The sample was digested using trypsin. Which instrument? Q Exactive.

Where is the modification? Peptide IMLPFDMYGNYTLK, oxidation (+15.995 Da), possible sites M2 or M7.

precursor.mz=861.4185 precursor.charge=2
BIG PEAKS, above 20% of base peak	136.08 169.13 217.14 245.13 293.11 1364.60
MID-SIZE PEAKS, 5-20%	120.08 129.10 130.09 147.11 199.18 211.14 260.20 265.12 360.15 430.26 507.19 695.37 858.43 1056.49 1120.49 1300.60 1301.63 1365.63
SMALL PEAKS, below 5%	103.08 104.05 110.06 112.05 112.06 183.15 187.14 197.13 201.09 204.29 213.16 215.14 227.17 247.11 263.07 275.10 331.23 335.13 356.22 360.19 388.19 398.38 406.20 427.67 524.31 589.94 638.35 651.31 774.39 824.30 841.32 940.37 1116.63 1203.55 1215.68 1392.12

The evidence from b2 at 245.13, y9 at 1120.49 and y11 at 1364.60 fits M7 and not M2. The peptide is IMLPFDM[Oxidation]YGNYTLK, with the modification on M7.

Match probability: 0.99
Fragment annotation: [(104.05, "imm(M)"), (120.08, "imm(F)"), (129.10, "y1-H2O"), (130.09, "y1-NH3"), (136.08, "imm(Y)"), (147.11, "y1"), (183.15, "int(LP-CO)"), (187.14, "int(TL-CO)"), (197.13, "int(TL-H2O)"), (211.14, "int(LP)"), (215.14, "int(TL)"), (217.14, "a2"), (245.13, "b2"), (247.11, "int(YT-H2O)"), (260.20, "y2"), (263.07, "int(DM[Oxidation])"), (265.12, "int(YT)"), (335.13, "int(YGN)"), (360.15, "int(PFD)"), (507.19, "int(PFDM[Oxidation])"), (524.31, "y4"), (638.35, "y5"), (695.37, "y6"), (858.43, "y7"), (1120.49, "y9"), (1364.60, "y11")]